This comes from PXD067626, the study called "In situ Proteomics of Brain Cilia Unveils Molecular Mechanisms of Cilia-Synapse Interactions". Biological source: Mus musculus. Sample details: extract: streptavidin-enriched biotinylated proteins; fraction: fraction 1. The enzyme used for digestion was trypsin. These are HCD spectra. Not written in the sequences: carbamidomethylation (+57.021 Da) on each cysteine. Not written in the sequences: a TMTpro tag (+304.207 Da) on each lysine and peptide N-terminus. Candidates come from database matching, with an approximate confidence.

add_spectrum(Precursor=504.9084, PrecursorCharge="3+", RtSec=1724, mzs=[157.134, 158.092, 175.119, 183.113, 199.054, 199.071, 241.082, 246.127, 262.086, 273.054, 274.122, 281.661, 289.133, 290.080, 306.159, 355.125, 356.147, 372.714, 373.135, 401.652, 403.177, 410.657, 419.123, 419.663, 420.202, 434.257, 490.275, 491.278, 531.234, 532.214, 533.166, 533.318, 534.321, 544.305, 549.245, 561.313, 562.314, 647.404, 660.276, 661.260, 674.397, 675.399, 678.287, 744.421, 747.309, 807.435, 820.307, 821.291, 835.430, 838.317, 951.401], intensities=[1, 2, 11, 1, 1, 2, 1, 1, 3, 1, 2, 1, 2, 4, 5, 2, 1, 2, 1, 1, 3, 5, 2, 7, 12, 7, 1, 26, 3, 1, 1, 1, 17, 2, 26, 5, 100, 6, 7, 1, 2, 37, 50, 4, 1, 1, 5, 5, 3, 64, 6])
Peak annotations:
175.119  y1 +R
306.159  y2 +M
420.202  y3 +N
549.245  y4 +E
678.287  y5 +E
838.317  y6 +C
419.663  y6++
951.401  y7 +L
434.257  b1 +E
491.278  b2 +G
562.314  b3 +A
675.399  b4 +L
835.430  b5 +C
158.092  y1-NH3
289.133  y2-NH3
403.177  y3-NH3
531.234  y4-H2O
532.214  y4-NH3
660.276  y5-H2O
661.260  y5-NH3
820.307  y6-H2O
821.291  y6-NH3
410.657  y6-H2O++
544.305  b3-H2O
534.321  a3
647.404  a4
807.435  a5
246.127  int(LC-CO)
262.086  int(CE-CO)
274.122  int(LC)
290.080  int(CE)
355.125  int(EEN-H2O)
373.135  int(EEN)
419.123  int(CEE)
533.166  int(CEEN)
Candidate: EGALCEENMR, 0.99
PTMs: only the fixed ones; Elemental formula: C54[13C]7H102N16[15N]2O22S2; Monoisotopic mass: 1511.7033 Da; Error: +0.0 ppm; Matched intensity: 94%; Source protein: Elongation factor 2 (Eef2, P58252); Species: Mus musculus; Precursor neutral mass: 1511.703 Da